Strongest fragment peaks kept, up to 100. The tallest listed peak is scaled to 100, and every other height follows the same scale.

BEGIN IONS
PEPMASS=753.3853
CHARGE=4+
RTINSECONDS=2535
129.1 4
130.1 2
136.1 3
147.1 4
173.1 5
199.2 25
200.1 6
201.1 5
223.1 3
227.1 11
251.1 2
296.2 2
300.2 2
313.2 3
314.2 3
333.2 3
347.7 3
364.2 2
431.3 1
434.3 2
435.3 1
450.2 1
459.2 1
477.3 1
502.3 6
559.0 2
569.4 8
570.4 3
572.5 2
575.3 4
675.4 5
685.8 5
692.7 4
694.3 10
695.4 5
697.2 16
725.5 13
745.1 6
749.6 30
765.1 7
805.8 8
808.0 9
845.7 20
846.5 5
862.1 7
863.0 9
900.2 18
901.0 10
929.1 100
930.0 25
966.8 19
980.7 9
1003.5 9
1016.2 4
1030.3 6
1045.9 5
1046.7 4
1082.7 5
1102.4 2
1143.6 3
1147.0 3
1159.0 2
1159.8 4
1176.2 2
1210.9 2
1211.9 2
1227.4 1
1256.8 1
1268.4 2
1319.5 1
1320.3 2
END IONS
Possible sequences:
1. LLSYLEKQALEHKDRDDYVPYTGEK - 99%
PTMs: none
Formula: C135H208N34O44
Calculated monoisotopic mass: 3009.5084 Da
Cleavages seen: 11 of 24
Protein's organism: Mus musculus
Precursor neutral mass: 3009.512 Da
Order not shown by the fragments: E6-K7, Q8-L10, H12-V19, P20-T22, G23-E24
Fragment assignments:
ion	m/z
y23(3+)	929.1
a2	199.2
y21(3+)	845.7
y24(3+)	966.8
y22(3+)	900.2
b2	227.1
y6	694.3
y20(3+)	808.0
y14-18(3+) or y14-17(3+)	569.4
y14(2+)	862.1
y6 iso1	695.4
y18(2+)	1082.7
y1-18	129.1
y1	147.1
b10	1159.8
immonium Y	136.1
y3	333.2
y6(2+)	347.7
b3-18	296.2

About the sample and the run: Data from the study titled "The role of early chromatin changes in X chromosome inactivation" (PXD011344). The sample material stems from Mus musculus. The peptides result from digestion with trypsin. Instrument and fragmentation method: Orbitrap Fusion, HCD. Expect fragment mass errors of up to 0.5 m/z.